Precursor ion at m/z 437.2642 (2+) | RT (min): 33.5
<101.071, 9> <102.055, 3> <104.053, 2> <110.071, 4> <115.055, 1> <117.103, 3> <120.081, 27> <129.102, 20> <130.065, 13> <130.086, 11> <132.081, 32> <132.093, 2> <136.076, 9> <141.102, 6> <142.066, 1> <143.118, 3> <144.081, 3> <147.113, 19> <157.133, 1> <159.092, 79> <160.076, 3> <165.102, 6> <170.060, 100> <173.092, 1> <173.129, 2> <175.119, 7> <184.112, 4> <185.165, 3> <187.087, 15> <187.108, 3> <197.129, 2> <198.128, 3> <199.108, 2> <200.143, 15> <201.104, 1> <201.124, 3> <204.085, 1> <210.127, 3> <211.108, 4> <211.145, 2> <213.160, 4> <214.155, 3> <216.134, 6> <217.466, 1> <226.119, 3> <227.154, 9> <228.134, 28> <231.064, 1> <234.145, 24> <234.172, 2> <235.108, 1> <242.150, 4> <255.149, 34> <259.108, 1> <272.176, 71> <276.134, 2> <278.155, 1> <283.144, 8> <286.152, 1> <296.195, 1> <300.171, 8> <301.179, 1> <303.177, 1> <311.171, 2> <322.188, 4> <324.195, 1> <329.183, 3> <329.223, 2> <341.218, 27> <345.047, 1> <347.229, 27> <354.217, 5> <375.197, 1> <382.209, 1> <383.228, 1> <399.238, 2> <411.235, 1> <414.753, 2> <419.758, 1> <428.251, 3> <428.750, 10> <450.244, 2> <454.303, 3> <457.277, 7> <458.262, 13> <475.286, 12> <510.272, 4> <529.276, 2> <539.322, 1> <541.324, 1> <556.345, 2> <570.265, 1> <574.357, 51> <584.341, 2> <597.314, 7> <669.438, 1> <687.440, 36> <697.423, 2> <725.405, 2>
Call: WIVQLSK (confidence 0.99)
Chemical formula: C42H68N10O10
Calculated monoisotopic mass: 872.5120 Da
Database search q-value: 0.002
Termini: one end was not made by the enzyme
Order not fixed by the main ion series: none
Explained peaks: 147.11 y1, 234.15 y2, 347.23 y3, 475.29 y4, 574.36 y5, 687.44 y6, 300.17 b2, 399.24 b3, 129.10 y1-H2O, 130.09 y1-NH3, 216.13 y2-H2O, 457.28 y4-H2O, 458.26 y4-NH3, 556.35 y5-H2O, 510.27 b4-NH3, 272.18 a2, 428.75 p-NH3^2+, 173.13 LS-CO internal, 185.17 IV-CO internal, 201.12 LS internal, 213.16 IV internal, 214.16 QL-CO internal, 228.13 VQ internal, 242.15 QL internal, 311.17 QLS-H2O internal, 329.18 QLS internal, 341.22 IVQ internal, 428.25 VQLS internal, 454.30 IVQL internal, 101.07 immonium Q, 159.09 immonium W

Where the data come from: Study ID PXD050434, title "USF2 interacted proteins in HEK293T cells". Sample source (organism): Homo sapiens. Sample details: strain: HEK293T; material: cells; genotype: overexpression of GFP-USF2; treatment: GFP-Trap pull-down (bait GFP-USF2); extract: GFP-Trap eluate. Protease for the digest: trypsin. The peptide ions were fragmented by HCD; the mass spectrometer was Orbitrap Exploris 240.